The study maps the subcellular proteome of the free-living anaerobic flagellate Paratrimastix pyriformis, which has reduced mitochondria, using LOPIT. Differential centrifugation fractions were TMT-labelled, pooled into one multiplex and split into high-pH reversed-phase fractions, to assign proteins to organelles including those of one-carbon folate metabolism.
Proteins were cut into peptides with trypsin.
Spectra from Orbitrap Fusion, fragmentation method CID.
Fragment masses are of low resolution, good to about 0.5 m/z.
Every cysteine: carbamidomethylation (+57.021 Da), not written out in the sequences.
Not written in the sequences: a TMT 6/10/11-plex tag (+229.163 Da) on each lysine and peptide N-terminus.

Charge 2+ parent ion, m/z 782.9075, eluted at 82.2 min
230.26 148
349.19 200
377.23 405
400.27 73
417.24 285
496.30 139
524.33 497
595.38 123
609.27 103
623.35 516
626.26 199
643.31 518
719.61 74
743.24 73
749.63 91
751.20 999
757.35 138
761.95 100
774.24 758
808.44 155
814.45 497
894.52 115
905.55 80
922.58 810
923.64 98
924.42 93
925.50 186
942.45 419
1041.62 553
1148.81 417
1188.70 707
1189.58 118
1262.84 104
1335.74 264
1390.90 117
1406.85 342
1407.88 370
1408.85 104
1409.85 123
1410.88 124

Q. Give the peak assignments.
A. 417.24 [y3], 643.31 [y5], 757.35 [y6], 814.45 [y7], 942.45 [y8], 1041.62 [y9], 1188.70 [y10], 377.23 [b1], 524.33 [b2], 623.35 [b3], 808.44 [b5], 922.58 [b6], 1262.84 [b9], 1390.90 [b10], 400.27 [y3-NH3], 626.26 [y5-NH3], 925.50 [y8-NH3], 905.55 [b6-NH3], 349.19 [a1], 496.30 [a2], 595.38 [a3], 894.52 [a6], 774.24 [precursor-H2O++], 923.64 [b6 isotope], 1189.58 [y10 isotope]

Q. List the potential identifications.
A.
- FFVQGNPENQR (99%)

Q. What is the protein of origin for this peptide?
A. Cation channel family protein (PAPYR_841, A0ABQ8UZM6), residues 1328 to 1338.

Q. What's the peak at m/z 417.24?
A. m/z 417.24 is labelled y3, which refers to the last 3 residues (NQR), charge 1+.